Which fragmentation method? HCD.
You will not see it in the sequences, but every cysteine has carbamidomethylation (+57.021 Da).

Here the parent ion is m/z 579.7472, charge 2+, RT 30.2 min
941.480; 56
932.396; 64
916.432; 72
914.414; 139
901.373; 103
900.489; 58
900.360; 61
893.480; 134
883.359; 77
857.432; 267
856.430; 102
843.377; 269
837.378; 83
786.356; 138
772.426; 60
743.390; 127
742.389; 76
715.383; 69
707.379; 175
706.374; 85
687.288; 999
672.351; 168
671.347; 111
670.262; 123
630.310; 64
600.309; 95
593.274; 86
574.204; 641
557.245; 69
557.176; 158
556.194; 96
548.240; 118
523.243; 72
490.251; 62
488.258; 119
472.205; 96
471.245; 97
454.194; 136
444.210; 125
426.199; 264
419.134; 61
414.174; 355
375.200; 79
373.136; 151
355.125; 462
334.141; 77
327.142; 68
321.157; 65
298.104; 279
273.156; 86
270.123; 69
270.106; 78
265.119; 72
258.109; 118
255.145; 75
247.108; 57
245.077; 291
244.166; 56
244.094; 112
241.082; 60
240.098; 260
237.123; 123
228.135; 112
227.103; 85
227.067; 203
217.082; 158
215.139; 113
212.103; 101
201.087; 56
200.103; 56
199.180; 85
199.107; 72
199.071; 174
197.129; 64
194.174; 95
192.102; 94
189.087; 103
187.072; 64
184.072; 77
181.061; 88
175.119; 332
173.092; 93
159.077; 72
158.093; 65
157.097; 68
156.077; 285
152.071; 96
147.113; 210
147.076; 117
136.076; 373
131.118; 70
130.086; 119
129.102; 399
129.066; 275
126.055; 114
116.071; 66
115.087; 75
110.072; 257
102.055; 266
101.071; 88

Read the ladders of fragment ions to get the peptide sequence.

A neutral mass of 1157.480 Da follows from the precursor at m/z 579.7472 with charge 2+.

y-ion ladder, read starting at the C-terminus, from H2O plus a proton (19.018):
y1 156.077: +137.059 = H
y2 270.123: +114.046 = N
y3 327.142: +57.019 = G
y4 414.174: +87.032 = S
y5 574.204: +160.030 = C(+57.02)
y6 687.288: +113.084 = L/I
y7 786.356: +99.068 = V
y8 843.377: +57.021 = G
y9 914.414: +71.037 = A
Last y -> MH+ (whole peptide): 244.07 = tentatively D + E, or M(+15.99) + P, order unknown

b series, N-terminal end first, starting from the mass of a proton (1.007):
b2 245.077: +244.070 = tentatively D + E, or M(+15.99) + P, order unknown
b 373.136: +128.059 = tentatively Q, or A + G, order unknown
b 472.205: +99.069 = V

Together the steps give (244.070 Da)AGVLCSGNH, with each open stretch written as its mass. I and L are not distinguished.

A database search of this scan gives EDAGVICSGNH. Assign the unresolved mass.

Gap 244.070 -> ED (244.070)
The whole peptide comes to 1157.477 Da, against 1157.480 measured.

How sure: very strong
Ions assigned:
- y1 +H, 156.077
- y2 +N, 270.123
- y3 +G, 327.142
- y4 +S, 414.174
- y5 +C, 574.204
- y6 +I, 687.288
- y7 +V, 786.356
- y8 +G, 843.377
- y9 +A, 914.414
- b2 +ED, 245.077
- b4 +AG, 373.136
- b5 +V, 472.205
- y5-H2O, 556.194
- y5-NH3, 557.176
- y6-NH3, 670.262
- b2-H2O, 227.067
- b3-H2O, 298.104
- b4-H2O, 355.125
- b5-H2O, 454.194
- a1, 102.055
- a2, 217.082
- a5, 444.210
- internal AGV, 228.135
- internal DAG, 244.094
- internal CSGN, 419.134
- imm H, 110.072